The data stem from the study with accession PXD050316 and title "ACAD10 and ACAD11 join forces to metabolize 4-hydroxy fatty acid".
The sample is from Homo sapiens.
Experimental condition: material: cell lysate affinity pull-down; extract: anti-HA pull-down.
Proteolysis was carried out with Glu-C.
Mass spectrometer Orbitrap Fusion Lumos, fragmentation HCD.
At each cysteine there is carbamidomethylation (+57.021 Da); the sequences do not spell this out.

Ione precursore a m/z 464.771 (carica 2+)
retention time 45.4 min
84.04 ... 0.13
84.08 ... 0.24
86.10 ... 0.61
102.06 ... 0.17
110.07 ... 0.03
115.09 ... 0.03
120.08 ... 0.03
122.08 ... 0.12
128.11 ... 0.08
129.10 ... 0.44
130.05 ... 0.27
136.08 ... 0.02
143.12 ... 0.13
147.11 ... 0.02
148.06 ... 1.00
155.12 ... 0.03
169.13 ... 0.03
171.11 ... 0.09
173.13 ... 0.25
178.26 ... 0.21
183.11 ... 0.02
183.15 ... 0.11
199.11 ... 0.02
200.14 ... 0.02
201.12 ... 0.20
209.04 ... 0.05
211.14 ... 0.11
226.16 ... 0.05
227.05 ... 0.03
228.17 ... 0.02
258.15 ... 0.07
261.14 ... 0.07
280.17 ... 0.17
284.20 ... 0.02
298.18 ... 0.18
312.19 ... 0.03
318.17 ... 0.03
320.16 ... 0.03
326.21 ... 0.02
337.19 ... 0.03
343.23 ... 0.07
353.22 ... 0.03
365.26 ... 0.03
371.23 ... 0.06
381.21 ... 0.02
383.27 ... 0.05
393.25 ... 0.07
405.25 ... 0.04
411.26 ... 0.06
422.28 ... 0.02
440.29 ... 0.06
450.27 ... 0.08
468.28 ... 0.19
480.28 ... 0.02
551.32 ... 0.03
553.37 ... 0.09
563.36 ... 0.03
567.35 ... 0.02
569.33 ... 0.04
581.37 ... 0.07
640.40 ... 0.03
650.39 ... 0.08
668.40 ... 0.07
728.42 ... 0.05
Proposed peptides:
  VTPLSLGIE (95%)
Formula: C42H73N9O14 | Intensity explained: 68% | Bond coverage: 6 of 8 | Observed mass: 927.527 Da | Peptide ends: one end was not made by the enzyme
Labelled peaks:
84.04 ... 0.13 = immonium E-18
84.08 ... 0.24 = n/a
86.10 ... 0.61 = immonium L/I
102.06 ... 0.17 = immonium E
110.07 ... 0.03 = n/a
115.09 ... 0.03 = n/a
120.08 ... 0.03 = n/a
122.08 ... 0.12 = n/a
128.11 ... 0.08 = n/a
129.10 ... 0.44 = n/a
130.05 ... 0.27 = y1-18
136.08 ... 0.02 = n/a
143.12 ... 0.13 = int. LG-28
147.11 ... 0.02 = n/a
148.06 ... 1.00 = y1
155.12 ... 0.03 = n/a
169.13 ... 0.03 = n/a
171.11 ... 0.09 = int. LG
173.13 ... 0.25 = a2
178.26 ... 0.21 = n/a
183.11 ... 0.02 = b2-18
183.15 ... 0.11 = int. PL-28
199.11 ... 0.02 = int. TP
200.14 ... 0.02 = n/a
201.12 ... 0.20 = b2
209.04 ... 0.05 = n/a
211.14 ... 0.11 = int. PL
226.16 ... 0.05 = n/a
227.05 ... 0.03 = n/a
228.17 ... 0.02 = n/a
258.15 ... 0.07 = int. SLG
261.14 ... 0.07 = y2
280.17 ... 0.17 = b3-18
284.20 ... 0.02 = int. LGI
298.18 ... 0.18 = b3
312.19 ... 0.03 = int. TPL
318.17 ... 0.03 = y3
320.16 ... 0.03 = n/a
326.21 ... 0.02 = n/a
337.19 ... 0.03 = n/a
343.23 ... 0.07 = n/a
353.22 ... 0.03 = n/a
365.26 ... 0.03 = n/a
371.23 ... 0.06 = int. LSLG
381.21 ... 0.02 = n/a
383.27 ... 0.05 = a4
393.25 ... 0.07 = b4-18
405.25 ... 0.04 = n/a
411.26 ... 0.06 = b4
422.28 ... 0.02 = n/a
440.29 ... 0.06 = n/a
450.27 ... 0.08 = n/a
468.28 ... 0.19 = int. PLSLG
480.28 ... 0.02 = b5-18
551.32 ... 0.03 = n/a
553.37 ... 0.09 = n/a
563.36 ... 0.03 = n/a
567.35 ... 0.02 = n/a
569.33 ... 0.04 = n/a
581.37 ... 0.07 = int. PLSLGI
640.40 ... 0.03 = a7
650.39 ... 0.08 = b7-18
668.40 ... 0.07 = b7
728.42 ... 0.05 = y7